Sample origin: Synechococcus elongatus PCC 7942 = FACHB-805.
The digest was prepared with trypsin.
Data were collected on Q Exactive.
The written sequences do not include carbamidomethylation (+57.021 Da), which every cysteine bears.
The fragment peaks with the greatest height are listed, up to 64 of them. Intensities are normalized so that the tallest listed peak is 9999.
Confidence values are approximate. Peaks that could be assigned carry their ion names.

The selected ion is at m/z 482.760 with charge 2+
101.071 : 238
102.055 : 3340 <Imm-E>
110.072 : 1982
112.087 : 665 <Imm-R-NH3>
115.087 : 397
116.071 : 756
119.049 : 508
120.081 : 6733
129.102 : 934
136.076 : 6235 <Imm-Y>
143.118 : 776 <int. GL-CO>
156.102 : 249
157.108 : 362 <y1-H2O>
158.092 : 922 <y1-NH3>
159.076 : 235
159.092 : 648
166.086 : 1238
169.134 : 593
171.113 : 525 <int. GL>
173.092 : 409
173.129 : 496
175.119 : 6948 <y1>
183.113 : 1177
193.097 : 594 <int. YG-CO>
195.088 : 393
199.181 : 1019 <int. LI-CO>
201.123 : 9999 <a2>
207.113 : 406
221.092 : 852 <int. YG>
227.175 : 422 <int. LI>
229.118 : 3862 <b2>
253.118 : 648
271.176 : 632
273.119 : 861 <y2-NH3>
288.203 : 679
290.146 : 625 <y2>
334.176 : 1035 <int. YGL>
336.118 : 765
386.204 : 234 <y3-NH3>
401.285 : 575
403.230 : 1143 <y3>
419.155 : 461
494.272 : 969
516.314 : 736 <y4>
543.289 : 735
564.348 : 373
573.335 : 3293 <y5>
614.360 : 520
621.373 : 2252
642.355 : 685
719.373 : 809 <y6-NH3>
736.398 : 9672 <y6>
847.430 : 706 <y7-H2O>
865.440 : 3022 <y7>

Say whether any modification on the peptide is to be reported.
No modification to report.

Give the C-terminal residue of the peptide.
Arginine (R)

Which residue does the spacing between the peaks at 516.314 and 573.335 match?
Observed difference: 57.021. Matching residue: glycine (G). Residue mass: 57.021.

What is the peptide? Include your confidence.
* VEYGLIDR (99%)

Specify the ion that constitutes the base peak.
Ion: a2. m/z: 201.123. Corresponds to the first 2 residues (VE), charge 1+, minus CO.

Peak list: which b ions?
b2.